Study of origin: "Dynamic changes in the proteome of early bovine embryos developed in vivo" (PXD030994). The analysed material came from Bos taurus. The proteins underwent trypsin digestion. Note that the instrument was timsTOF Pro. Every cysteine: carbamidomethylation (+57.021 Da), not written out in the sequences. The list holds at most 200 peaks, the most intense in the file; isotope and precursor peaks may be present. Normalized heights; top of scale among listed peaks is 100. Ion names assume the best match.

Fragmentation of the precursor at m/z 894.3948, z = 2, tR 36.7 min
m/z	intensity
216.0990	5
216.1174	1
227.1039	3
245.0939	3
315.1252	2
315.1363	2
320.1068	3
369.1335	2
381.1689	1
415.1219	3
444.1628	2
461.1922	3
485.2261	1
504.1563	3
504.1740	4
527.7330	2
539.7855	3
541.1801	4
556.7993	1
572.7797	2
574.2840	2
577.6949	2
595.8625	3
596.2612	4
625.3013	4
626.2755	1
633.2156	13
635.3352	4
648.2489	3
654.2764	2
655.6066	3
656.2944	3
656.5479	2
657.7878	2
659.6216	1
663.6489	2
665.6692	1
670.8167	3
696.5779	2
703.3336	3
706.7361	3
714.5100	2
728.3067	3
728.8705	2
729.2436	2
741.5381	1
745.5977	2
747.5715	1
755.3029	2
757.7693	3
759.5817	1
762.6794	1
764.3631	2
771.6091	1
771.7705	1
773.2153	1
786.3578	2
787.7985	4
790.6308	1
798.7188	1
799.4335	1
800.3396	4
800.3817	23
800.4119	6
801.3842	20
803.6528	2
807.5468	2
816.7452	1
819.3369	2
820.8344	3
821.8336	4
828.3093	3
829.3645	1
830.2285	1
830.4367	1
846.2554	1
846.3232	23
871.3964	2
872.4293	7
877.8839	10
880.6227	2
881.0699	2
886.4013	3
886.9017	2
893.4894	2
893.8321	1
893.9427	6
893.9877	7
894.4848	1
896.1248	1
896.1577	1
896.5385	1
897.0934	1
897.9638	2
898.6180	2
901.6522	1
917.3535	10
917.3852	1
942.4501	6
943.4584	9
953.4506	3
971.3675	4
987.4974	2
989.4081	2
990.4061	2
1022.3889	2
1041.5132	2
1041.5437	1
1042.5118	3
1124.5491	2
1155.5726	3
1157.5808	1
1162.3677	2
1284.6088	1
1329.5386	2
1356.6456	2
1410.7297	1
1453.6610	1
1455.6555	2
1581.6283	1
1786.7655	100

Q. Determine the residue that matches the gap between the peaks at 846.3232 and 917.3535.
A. With a residue mass of 71.0371, alanine (A) matches the gap of 71.0303.

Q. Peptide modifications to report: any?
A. Modified: yes (acetylation on the N-terminus and oxidation on M1).

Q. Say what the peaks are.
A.
574.28 → y5
703.33 → y6 +E
800.38 → y7 +P
942.45 → y9 +AA
1041.51 → y10 +V
1155.57 → y11 +N
1284.61 → y12 +E
504.17 → b4
633.22 → b5 +E
846.32 → b7 +NV
917.35 → b8 +A
1453.66 → y14-NH3
415.12 → b3-H2O
729.24 → b6-H2O
828.31 → b7-H2O
971.37 → b9-NH3
315.13 → internal-QDA
626.28 → internal-PEAAEQ
801.38 → y7 13C

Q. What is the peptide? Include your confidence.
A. [+42.0106]-M[+15.9949]QDAENVAAPEAAEQR
Confidence: 99%

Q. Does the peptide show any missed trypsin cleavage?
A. Zero missed sites.